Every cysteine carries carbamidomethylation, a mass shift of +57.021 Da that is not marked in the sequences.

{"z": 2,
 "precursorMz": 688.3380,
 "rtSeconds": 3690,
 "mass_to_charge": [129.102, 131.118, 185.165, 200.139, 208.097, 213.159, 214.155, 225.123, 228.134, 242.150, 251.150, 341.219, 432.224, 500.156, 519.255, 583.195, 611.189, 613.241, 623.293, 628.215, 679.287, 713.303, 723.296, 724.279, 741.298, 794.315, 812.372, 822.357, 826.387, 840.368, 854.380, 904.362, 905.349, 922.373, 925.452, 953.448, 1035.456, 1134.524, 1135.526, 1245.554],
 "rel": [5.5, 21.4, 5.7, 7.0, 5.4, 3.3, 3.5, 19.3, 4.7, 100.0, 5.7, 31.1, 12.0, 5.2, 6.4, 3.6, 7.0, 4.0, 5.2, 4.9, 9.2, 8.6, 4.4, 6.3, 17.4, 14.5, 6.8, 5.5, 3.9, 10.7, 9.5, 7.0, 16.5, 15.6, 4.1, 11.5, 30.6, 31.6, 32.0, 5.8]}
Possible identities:
1. IQVIQDCSHLY, probability 0.99
Modifications: only the fixed ones
Formula: C60H94N16O19S
Calculated mass: 1374.6602 Da
Error: +0.9 ppm
Intensity explained: 72%
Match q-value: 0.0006
Protein's organism: Homo sapiens
Peak assignments:
242.150 → b2
1135.526 → y9 iso1
1134.524 → y9
341.219 → b3
1035.456 → y8
225.123 → b2-NH3
905.349 → y7-NH3
922.373 → y7
794.315 → y6
432.224 → y3
679.287 → y5
200.139 → int. QV-CO
904.362 → y7-H2O
519.255 → y4
1245.554 → y10-NH3
185.165 → int. VI-CO
251.150 → int. HL
500.156 → int. DCSH
228.134 → int. QV
214.155 → a2
213.159 → int. VI

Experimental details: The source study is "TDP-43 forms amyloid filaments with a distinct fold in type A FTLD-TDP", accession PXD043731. The sample comes from Homo sapiens. Cleavage enzyme: chymotrypsin. MS instrument: Orbitrap Eclipse | fragmentation: HCD.